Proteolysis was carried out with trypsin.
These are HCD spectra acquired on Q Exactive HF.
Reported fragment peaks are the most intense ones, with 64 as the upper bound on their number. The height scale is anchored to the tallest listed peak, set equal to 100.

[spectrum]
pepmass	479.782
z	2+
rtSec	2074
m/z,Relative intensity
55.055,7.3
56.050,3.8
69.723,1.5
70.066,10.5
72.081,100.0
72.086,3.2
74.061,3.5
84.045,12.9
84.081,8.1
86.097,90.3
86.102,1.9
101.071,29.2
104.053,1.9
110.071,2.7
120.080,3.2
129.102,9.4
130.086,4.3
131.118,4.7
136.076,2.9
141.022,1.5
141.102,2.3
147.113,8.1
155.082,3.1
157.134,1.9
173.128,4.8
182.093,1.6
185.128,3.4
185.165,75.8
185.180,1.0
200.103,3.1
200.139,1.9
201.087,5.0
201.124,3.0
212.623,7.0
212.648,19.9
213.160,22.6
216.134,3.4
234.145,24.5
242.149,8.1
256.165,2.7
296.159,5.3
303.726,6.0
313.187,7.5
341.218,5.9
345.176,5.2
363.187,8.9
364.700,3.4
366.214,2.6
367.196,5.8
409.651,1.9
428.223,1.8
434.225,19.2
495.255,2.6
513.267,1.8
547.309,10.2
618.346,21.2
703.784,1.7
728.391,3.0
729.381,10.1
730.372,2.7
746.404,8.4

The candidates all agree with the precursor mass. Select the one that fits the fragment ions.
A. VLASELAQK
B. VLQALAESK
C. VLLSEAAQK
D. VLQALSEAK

Best fit: B

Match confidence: near certain
What each peak is:
y1	147.113
y2	234.145
y3	363.187
y4	434.225
y5	547.309
y6	618.346
y7	746.404
b2	213.160
b3	341.218
y1-H2O	129.102
y1-NH3	130.086
y2-H2O	216.134
y3-H2O	345.176
y7-H2O	728.391
y7-NH3	729.381
y7-H2O++	364.700
a2	185.165
AL-CO internal	157.134
AL internal	185.128
QA internal	200.103
AE internal	201.087
LQ internal	242.149
ALA internal	256.165
LQA internal	313.187
imm(V)	72.081
imm(E-H2O)	84.045
imm(K-NH3)	84.081
imm(L/I)	86.097
imm(Q)	101.071